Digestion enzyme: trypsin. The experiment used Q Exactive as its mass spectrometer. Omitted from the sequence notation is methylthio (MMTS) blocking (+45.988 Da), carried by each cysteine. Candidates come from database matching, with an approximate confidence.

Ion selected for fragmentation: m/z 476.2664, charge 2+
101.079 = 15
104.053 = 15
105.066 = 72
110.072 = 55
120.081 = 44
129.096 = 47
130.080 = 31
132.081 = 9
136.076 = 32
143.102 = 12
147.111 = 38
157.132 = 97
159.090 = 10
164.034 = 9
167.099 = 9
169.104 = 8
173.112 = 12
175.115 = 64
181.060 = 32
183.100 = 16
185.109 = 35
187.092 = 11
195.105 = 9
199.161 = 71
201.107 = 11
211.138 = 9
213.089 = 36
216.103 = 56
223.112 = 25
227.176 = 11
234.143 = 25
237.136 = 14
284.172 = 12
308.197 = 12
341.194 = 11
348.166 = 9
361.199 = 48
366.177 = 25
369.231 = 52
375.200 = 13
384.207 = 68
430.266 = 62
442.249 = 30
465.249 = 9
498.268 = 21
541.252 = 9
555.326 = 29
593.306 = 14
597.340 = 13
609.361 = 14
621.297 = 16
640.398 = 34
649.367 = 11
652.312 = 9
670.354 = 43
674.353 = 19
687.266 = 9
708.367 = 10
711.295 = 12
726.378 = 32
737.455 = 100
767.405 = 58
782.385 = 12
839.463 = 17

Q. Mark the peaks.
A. {"147.11": "y(1)", "284.17": "y(2)", "341.19": "y(3)", "555.33": "y(5)", "670.35": "y(6)", "767.41": "y(7)", "384.21": "y(7)^2", "375.20": "y(7)-H2O^2", "157.13": "a(2)", "621.30": "int PDITGH", "110.07": "H immonium"}

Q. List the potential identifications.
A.
* AIPDITGHK, probability 0.99

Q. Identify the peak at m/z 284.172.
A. m/z 284.172 represents y(2), namely the last 2 residues (HK), charge 1+.

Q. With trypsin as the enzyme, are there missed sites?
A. None present.

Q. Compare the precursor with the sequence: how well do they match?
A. The deviation from the calculated m/z of 476.2665 is -0.3 ppm.

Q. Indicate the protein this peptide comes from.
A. Neuroplastin (NPTN, F1NI46), residues 235 to 243.